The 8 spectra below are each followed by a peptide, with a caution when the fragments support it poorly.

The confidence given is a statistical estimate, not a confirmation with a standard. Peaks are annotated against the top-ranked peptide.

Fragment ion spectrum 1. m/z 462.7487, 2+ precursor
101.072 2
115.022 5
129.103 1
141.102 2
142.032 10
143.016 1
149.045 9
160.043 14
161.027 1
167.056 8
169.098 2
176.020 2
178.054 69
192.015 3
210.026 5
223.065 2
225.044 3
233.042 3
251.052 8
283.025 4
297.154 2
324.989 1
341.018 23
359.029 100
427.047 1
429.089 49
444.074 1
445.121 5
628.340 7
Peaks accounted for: no assignments
Leading candidate: unassigned

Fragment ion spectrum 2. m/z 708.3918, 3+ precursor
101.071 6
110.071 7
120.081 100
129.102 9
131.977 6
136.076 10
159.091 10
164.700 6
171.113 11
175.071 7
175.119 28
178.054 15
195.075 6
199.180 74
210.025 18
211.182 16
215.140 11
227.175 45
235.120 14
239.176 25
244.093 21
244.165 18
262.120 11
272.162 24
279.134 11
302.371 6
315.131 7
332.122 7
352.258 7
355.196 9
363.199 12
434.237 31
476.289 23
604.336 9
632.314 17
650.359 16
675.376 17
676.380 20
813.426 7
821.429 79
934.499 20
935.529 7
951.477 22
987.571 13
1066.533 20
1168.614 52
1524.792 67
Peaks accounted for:
immonium H 110.071
immonium Y 136.076
int(GI) 171.113
y1 175.119
a2 199.180
int(LT) 215.140
b2 227.175
int(PH) 235.120
int(LTG) 272.162
y6 650.359
y16²⁺ 813.426
y8 821.429
y9 934.499
y11 1168.614
y15 1524.792
Leading candidate: ILTGITPTGTPHLGNYAGAIR (90%)
Formula: C95H155N27O28; Explained intensity: 47%

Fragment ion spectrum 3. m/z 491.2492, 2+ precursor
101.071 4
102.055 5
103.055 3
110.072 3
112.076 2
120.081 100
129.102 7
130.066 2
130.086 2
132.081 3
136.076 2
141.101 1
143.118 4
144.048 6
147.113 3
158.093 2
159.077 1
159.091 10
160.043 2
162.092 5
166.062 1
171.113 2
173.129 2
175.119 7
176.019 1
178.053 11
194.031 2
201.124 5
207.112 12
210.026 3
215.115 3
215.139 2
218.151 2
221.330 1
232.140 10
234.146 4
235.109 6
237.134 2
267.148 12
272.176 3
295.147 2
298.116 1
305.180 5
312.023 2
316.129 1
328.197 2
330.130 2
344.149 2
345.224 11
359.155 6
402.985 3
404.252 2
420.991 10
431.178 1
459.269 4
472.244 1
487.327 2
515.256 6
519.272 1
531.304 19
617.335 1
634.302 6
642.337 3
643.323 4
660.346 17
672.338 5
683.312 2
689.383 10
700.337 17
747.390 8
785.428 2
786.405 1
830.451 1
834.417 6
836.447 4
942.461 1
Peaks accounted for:
immonium F 120.081
y1-H2O 129.102
y1-NH3 130.086
y1 147.113
a2 207.112
y2 234.146
b2 235.109
y3 305.180
int(DDV) 330.130
y4 404.252
int(SIDD) 431.178
y5 519.272
y6 634.302
y7 747.390
y8 834.417
Leading candidate: FSIDDVASK (98%)
Formula: C43H68N10O16; Explained intensity: 39%; Termini: one end was not made by the enzyme

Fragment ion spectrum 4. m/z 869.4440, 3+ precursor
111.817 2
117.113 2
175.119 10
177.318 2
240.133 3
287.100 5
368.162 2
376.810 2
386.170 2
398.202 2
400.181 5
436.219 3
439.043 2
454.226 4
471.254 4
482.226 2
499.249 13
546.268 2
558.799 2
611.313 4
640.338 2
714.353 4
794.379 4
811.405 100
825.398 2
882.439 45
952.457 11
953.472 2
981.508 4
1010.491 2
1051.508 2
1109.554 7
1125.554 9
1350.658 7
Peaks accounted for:
y1 175.119
int(N(deam)GN) 287.100
b4-H2O 368.162
b4 386.170
int(PTQA) 398.202
int(N(deam)GNL) 400.181
a5 471.254
b5-NH3 482.226
b5 499.249
y5 546.268
y13-NH3²⁺ 611.313
y7 714.353
y8-NH3 794.379
y8 811.405
b8 825.398
y9 882.439
y10 981.508
b10 1010.491
y11-NH3 1051.508
b11 1109.554
y12 1125.554
b14-H2O 1350.658
Leading candidate: VN(deam)GNLPTQANVSTALGSVAPPANAADR (80%); alternatively VNGN(deam)LPTQANVSTALGSVAPPANAADR (5%)

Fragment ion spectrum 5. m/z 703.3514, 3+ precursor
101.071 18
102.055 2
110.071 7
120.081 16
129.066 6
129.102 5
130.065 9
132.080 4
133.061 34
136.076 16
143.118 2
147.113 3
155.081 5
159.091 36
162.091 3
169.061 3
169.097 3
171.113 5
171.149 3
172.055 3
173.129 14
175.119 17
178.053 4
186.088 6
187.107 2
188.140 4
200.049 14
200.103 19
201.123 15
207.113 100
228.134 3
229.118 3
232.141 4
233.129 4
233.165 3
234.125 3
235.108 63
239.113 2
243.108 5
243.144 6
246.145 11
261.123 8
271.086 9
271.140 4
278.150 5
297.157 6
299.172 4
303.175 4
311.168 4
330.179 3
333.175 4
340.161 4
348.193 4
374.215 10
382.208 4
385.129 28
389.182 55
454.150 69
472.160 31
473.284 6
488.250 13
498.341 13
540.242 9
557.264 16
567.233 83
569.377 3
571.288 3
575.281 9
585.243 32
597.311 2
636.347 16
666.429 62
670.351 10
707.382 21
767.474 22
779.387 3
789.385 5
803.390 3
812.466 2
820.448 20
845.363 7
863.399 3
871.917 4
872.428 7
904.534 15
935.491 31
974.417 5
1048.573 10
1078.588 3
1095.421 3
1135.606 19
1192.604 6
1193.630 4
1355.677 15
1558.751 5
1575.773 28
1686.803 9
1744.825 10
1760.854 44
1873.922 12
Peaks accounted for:
immonium Q 101.071
immonium H 110.071
immonium F 120.081
immonium Y 136.076
y1 175.119
a2 207.113
b2 235.108
int(GQG) 243.108
int(IGQ) 299.172
b3-H2O 330.179
b3 348.193
y4 498.341
y5 569.377
y6 666.429
y7 767.474
y13-H2O²⁺ 779.387
y15-H2O²⁺ 871.917
y8 904.534
y9 1078.588
y11 1355.677
y13-NH3 1558.751
y13 1575.773
y14-NH3 1686.803
y15 1760.854
y16 1873.922
Leading candidate: SFIGQGYYNC(pam)HTPAPILR (90%)
Formula: C96H142N26O26S; Explained intensity: 37%

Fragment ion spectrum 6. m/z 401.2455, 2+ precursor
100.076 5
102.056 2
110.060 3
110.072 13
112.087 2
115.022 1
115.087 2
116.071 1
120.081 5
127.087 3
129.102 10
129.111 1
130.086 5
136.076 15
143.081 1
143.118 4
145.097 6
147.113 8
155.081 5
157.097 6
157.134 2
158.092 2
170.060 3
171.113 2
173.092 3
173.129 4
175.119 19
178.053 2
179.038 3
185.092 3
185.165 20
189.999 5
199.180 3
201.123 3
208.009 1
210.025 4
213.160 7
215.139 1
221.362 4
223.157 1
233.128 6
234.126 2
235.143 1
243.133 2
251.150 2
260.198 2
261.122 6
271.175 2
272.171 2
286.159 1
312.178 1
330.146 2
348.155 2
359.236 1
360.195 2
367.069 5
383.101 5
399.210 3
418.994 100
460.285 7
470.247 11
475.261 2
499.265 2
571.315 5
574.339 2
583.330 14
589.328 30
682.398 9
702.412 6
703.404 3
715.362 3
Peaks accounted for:
immonium E 102.056
immonium R-NH3 112.087
immonium R 129.111
y1-NH3 158.092
y1 175.119
a2 185.165
b2 213.160
y2-NH3 271.175
y5-H2O²⁺ 286.159
y3 359.236
y4 460.285
y5-H2O 571.315
y5 589.328
y6 702.412
Leading candidate: VLETALR (95%)
Formula: C35H64N10O11; Explained intensity: 24%

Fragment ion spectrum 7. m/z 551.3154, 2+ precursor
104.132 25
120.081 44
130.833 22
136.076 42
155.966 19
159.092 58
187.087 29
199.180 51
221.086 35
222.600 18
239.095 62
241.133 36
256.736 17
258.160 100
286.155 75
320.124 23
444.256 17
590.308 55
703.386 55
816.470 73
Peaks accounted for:
immonium W 159.092
a2 258.160
b2 286.155
y6 590.308
y7 703.386
y8 816.470
Leading candidate: WVIIGLMGGR (85%)
Formula: C51H84N14O11S; Explained intensity: 49%

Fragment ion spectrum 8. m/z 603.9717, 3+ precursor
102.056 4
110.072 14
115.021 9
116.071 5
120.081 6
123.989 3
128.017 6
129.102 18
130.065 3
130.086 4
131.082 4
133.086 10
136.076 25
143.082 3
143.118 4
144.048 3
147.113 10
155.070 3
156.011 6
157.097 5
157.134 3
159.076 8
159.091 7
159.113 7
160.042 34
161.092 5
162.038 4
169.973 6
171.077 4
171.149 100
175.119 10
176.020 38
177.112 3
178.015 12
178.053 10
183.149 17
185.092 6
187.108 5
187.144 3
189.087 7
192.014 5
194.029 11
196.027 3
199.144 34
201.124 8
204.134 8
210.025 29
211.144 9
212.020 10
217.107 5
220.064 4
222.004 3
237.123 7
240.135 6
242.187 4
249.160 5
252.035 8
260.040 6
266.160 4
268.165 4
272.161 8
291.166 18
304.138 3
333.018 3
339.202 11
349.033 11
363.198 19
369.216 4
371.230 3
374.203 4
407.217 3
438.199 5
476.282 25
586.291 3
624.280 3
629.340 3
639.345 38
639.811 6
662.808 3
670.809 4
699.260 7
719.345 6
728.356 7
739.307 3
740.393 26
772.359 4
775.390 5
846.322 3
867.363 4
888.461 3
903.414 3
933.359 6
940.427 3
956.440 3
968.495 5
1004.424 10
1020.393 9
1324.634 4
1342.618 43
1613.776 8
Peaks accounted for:
immonium E 102.056
immonium H 110.072
immonium Y 136.076
a2 157.097
y1 175.119
b2 185.092
b3-H2O 304.138
y3 363.198
y4 476.282
y5 639.345
y6 740.393
b8 956.440
y8 968.495
Leading candidate: SPHKYEVDLTYITSR isolated at M+1 (90%)
Formula: C81H125N21O26; Explained intensity: 19%

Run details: Digest: trypsin. The spectra were recorded on Orbitrap Fusion. Multiply charged fragments may be listed at their singly charged m/z, since the data were charge-deconvoluted.